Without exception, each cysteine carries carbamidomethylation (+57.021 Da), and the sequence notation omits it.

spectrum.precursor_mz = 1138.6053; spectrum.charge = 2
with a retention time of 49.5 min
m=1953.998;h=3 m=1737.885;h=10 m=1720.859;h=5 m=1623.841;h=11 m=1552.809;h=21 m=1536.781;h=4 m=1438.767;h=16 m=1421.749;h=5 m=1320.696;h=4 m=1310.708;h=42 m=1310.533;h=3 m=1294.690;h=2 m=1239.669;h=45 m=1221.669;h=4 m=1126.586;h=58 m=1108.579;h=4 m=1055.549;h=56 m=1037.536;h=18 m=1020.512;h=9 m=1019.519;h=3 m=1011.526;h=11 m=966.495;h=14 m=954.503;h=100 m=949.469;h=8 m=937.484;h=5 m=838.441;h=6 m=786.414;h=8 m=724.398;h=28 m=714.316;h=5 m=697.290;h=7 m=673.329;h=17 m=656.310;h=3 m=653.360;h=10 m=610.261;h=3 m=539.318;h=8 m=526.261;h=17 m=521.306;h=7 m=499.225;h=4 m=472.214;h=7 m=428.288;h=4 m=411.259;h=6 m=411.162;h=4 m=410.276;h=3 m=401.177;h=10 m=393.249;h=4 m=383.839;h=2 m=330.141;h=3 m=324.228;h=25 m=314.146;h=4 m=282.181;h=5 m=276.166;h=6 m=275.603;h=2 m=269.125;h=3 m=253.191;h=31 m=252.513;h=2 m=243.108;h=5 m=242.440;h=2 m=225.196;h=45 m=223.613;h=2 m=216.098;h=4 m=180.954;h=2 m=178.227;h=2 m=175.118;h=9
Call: (+26.02)-IIASQNANQALATPALFSYTR, more likely than not
Interpreted peaks:
175.118 → y1
216.098 → internal-SQ
225.196 → a2
243.108 → internal-QN
253.191 → b2
276.166 → y2
282.181 → internal-PAL
314.146 → internal-QNA
324.228 → b3
330.141 → internal-SQN
393.249 → b4-H2O
401.177 → internal-ASQN
411.259 → b4
521.306 → b5-H2O
526.261 → y4
539.318 → b5
653.360 → b6
673.329 → y5
724.398 → b7
786.414 → y6
838.441 → b8
937.484 → y8-NH3
949.469 → b9-NH3
954.503 → y8
966.495 → b9
1019.519 → b10-H2O
1020.512 → b10-NH3
1037.536 → b10
1055.549 → y9
1108.579 → y10-H2O
1126.586 → y10
1239.669 → y11
1310.708 → y12
1421.749 → y13-NH3
1438.767 → y13
1552.809 → y14
1623.841 → y15
1720.859 → y16-NH3
1737.885 → y16

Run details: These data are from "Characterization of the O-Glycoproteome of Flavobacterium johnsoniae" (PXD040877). The specimen is from Flavobacterium johnsoniae UW101. Sample conditions: strain: UW101; extract: SDS-PAGE gel bands, trypsin digest. Digestion: trypsin. Run on Orbitrap Fusion Lumos.